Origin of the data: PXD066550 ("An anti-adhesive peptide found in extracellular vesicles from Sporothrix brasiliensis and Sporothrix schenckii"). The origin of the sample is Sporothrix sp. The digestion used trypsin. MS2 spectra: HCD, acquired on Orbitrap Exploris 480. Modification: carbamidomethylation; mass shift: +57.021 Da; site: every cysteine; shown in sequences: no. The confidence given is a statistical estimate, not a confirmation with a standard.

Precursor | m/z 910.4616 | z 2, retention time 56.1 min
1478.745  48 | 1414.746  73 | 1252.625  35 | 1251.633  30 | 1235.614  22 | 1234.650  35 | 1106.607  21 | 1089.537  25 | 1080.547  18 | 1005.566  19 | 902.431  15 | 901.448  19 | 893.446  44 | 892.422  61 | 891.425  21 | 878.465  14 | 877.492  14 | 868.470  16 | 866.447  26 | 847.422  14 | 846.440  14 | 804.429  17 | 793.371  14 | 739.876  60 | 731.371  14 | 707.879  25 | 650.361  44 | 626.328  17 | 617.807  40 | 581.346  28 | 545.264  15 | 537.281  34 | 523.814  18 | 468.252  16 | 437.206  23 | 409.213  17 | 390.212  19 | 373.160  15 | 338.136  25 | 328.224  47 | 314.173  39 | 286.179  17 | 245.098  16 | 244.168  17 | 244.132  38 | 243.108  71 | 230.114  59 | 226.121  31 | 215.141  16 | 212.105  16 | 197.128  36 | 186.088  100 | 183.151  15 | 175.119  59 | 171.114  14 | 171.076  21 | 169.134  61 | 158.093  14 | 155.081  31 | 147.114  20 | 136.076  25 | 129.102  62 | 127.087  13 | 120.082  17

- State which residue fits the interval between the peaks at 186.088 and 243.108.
  gap=57.020; residue=glycine (G); residue mass=57.021

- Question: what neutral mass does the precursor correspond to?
  By the relation M = (m/z − 1.00728) × 2, M is 1818.909 Da.

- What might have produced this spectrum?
  NAGVPM(+15.99)QTQQVIFSQR (prob. 99%)

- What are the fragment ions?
  - 175.119: y1
- 390.212: y3
- 537.281: y4
- 650.361: y5
- 877.492: y7
- 1005.566: y8
- 1106.607: y9
- 1234.650: y10
- 1478.745: y12
- 739.876: y12++
- 186.088: b2
- 243.108: b3
- 1414.746: y12-CH4SO
- 707.879: y12-CH4SO++
- 731.371: y12-NH3++
- 158.093: a2
- 878.465: parent-CH4SO++
- 901.448: parent-H2O++
- 120.082: immonium F

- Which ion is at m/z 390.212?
  For m/z 390.212, the assignment is y3: the last 3 residues (SQR), charge 1+.

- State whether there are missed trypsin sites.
  No missed cleavages.